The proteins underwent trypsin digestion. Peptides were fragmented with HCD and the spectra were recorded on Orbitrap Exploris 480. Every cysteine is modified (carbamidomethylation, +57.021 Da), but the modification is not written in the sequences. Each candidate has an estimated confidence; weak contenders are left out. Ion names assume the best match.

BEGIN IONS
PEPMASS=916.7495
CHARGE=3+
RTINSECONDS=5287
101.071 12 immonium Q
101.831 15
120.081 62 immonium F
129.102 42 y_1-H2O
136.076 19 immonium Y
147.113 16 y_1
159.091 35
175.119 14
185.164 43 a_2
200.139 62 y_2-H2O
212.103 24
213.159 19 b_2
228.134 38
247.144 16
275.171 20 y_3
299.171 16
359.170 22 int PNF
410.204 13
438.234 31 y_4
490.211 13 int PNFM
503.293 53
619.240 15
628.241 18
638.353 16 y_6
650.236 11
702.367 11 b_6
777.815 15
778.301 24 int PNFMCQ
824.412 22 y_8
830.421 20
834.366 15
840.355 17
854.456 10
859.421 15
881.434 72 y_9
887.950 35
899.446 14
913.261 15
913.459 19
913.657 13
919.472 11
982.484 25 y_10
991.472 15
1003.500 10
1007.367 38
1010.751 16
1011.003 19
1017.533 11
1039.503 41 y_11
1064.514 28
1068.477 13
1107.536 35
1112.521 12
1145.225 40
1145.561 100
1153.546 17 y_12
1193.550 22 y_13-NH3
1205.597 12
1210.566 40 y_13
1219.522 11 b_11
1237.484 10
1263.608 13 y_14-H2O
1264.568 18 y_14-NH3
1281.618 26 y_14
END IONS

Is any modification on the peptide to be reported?
No, nothing to report.

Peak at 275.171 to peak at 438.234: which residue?
The two peaks differ by 163.063; this matches tyrosine (Y), residue mass 163.063.

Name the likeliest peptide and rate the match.
VIPNFMCQGGDFTAGNGTGGESIYGAK - 99%

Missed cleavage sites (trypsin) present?
Zero missed sites.

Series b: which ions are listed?
b2, b6 and b11.

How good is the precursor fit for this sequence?
With a calculated m/z of 916.7513, the error comes to -1.9 ppm.

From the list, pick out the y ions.
y1, y3, y4, y6, y8, y9, y10, y11, y12, y13 and y14.